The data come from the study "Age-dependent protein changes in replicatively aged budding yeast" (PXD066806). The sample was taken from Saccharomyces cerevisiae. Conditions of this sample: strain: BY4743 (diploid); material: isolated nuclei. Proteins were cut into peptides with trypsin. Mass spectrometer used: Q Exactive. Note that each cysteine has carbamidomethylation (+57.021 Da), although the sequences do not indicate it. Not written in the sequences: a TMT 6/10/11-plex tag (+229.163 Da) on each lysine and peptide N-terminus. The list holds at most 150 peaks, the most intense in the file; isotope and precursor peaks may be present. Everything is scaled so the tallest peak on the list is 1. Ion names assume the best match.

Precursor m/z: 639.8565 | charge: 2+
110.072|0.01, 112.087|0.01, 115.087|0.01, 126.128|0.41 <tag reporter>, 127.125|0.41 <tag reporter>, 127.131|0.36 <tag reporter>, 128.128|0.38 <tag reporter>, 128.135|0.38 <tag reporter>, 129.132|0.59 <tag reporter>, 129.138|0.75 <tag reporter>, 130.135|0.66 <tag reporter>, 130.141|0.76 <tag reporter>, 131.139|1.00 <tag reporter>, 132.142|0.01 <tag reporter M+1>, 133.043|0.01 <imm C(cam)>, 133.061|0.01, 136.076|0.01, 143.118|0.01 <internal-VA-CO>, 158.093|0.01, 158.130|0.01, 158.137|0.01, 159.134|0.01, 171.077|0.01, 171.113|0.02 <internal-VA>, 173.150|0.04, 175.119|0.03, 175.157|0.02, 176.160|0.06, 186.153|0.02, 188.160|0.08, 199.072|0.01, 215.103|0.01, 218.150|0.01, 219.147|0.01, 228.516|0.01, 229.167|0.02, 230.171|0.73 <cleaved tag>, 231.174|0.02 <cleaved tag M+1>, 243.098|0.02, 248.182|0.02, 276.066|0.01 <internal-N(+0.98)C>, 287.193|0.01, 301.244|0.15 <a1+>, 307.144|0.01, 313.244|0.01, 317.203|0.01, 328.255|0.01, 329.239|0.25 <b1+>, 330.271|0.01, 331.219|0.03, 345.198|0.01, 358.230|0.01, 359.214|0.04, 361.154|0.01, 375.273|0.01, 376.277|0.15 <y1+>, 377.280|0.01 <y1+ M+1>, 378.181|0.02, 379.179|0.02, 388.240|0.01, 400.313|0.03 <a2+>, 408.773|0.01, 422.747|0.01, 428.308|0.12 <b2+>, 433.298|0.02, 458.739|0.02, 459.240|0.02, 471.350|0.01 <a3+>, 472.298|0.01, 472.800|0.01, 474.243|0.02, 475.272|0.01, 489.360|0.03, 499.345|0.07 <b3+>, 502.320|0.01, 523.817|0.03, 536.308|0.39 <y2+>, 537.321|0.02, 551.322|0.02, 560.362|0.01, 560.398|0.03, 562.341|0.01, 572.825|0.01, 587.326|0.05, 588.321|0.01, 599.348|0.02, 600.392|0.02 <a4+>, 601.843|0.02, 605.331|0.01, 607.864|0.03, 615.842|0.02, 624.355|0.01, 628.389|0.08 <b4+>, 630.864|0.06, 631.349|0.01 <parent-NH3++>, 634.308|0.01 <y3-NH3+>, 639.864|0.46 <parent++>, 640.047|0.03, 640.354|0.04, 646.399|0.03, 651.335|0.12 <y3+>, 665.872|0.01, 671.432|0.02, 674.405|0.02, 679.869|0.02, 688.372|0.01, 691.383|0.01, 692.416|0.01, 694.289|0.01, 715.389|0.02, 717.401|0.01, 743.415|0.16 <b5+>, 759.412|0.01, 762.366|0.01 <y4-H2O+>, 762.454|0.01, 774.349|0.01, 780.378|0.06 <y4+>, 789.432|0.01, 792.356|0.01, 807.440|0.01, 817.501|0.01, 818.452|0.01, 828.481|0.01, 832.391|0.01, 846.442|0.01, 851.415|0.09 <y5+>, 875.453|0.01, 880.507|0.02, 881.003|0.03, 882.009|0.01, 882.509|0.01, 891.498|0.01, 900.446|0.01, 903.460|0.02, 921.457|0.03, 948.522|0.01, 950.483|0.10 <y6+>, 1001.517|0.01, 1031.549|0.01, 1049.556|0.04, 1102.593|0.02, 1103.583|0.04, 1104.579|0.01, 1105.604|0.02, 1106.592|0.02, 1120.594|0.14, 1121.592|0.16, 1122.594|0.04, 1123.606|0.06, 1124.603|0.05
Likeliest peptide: VVAEN(+0.98)CK 99%
Error: -5.5 ppm
Matched intensity: 79%
Backbone bonds with an ion: 6 of 6
Protein match: Glycerol-3-phosphate dehydrogenase [NAD(+)] 1 (GPD1, Q00055)
Organism: Saccharomyces cerevisiae
Precursor neutral mass: 1277.698 Da
Residues whose order the peaks leave open: none